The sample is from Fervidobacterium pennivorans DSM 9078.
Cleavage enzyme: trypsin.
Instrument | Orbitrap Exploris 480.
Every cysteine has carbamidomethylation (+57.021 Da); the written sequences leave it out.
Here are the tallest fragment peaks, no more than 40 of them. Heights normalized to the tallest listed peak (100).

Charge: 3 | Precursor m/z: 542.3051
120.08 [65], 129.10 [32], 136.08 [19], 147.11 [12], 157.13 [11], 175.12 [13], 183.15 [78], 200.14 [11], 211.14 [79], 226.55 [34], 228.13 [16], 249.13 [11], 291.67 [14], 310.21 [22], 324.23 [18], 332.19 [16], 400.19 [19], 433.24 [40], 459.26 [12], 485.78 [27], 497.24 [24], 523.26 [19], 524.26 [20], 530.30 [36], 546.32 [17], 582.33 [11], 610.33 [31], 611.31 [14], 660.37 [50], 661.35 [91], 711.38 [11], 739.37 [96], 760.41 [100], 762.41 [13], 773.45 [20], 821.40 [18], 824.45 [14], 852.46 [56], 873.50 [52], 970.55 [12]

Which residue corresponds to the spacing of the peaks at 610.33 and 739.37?
Here the gap is 129.04, a match for glutamate (E) with its residue mass of 129.04.

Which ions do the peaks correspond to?
147.11 y1 | 332.19 y3 | 433.24 y4 | 546.32 y5 | 660.37 y6 | 773.45 y7 | 400.19 b3 | 497.24 b4 | 249.13 b4++ | 610.33 b5 | 739.37 b6 | 852.46 b7 | 129.10 y1-H2O | 200.14 y2-H2O | 711.38 a6

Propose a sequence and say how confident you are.
NREPIELLNITNAK - 0.99
Likely co-fragmented peptide: LPIVMAVANR, 2+, precursor 542.32. Ions: 175.12 y1 | 211.14 b2 | 324.23 b3 | 459.26 y4 | 530.30 y5 | 661.35 y6 | 760.41 y7 | 873.50 y8 | 970.55 y9